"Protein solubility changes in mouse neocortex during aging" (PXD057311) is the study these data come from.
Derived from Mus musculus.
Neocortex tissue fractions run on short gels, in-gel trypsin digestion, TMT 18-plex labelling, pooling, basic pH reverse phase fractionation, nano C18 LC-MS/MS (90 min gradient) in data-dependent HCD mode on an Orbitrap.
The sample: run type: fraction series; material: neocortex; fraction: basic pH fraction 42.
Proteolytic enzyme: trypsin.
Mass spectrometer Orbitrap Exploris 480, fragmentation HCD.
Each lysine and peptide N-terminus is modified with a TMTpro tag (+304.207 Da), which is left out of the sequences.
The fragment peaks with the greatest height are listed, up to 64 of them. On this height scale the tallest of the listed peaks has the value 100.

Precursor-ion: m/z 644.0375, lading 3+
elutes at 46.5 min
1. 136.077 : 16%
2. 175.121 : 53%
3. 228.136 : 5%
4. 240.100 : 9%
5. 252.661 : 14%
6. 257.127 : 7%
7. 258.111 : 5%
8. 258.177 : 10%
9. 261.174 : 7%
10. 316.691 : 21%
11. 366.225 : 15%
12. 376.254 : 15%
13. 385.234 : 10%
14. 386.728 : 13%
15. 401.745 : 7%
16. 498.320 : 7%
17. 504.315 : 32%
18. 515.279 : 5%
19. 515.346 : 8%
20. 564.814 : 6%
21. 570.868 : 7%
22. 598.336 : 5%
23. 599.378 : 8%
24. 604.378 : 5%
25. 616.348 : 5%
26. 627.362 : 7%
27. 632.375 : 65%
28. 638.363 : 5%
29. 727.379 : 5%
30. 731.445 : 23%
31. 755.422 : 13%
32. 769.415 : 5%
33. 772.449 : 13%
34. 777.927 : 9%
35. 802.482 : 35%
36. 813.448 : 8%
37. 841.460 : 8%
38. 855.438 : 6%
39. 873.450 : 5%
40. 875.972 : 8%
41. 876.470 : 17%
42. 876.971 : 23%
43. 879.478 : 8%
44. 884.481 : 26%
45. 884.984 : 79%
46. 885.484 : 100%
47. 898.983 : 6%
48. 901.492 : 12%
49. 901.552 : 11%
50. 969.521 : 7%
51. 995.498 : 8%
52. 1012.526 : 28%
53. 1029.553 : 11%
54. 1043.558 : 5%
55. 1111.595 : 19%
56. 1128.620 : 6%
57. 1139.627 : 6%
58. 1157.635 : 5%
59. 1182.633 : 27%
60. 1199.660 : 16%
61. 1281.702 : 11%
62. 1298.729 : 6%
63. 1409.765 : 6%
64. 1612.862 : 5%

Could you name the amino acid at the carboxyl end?
The residue is arginine (R).

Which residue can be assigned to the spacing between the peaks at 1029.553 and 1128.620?
Spacing 99.067 -> valine (V), residue mass 99.068.

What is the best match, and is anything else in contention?
AQQVAVQEQEIARR - very high

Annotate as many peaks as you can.
632.38 b3
175.12 y1
802.48 b5
504.32 b2
1012.53 y8-NH3
1182.63 y10-NH3
731.45 b4
1111.60 y9-NH3
1199.66 y10
376.25 b1
755.42 y6-NH3
386.73 y6^2
772.45 y6
901.49 y7
901.55 b6
1029.55 y8
1281.70 y11-NH3
385.23 y3-NH3
258.18 y4^2
777.93 y13^2
240.10 internal QE-H2O
515.35 y4
498.32 y4-NH3
257.13 internal QQ
627.36 y5-NH3
1128.62 y9
564.81 y9^2
1409.77 y12-NH3
1298.73 y11
638.36 precursor-NH3^3
604.38 a3
769.42 y13-NH3^2
258.11 internal QE
228.14 internal QV
515.28 y8^2

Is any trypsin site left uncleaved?
After R13; 1 in total.

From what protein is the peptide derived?
Flotillin-1 (Flot1, O08917), residues 262 to 275.